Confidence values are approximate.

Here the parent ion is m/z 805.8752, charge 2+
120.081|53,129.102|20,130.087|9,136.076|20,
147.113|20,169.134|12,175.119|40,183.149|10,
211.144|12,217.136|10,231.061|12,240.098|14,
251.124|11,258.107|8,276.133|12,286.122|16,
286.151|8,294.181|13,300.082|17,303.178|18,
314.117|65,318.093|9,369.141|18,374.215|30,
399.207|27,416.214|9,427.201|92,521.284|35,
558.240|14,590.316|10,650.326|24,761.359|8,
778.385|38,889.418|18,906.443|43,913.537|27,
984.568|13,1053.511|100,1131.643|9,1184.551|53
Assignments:
mz,ion
120.081,imm. F
175.119,y1
240.098,int(QE-H2O)
258.107,int(QE)
276.133,int(FQ)
286.122,a3
286.151,y2-NH3
303.178,y2
314.117,b3
374.215,y3
399.207,a4
427.201,b4
521.284,y4
558.240,b5
650.326,y5
761.359,y6-NH3
778.385,y6
889.418,y7-NH3
906.443,y7
1053.511,y8
1184.551,y9
Top candidate: C(pyrocam)AVLMFQQEFAQR - 0.70; or other - 0.30

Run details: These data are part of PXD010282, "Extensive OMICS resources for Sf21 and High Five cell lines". The study covers Spodoptera frugiperda and Trichoplusia ni. Conditions of this sample: strain: Sf21; material: cells; extract: tryptic peptides, high pH reversed-phase prefractionated; method: MaxQuant Andromeda peak list, HCD FTMS. The digest was prepared with trypsin. Fragment m/z values are singly charged equivalents where a charge could be assigned, and as recorded otherwise.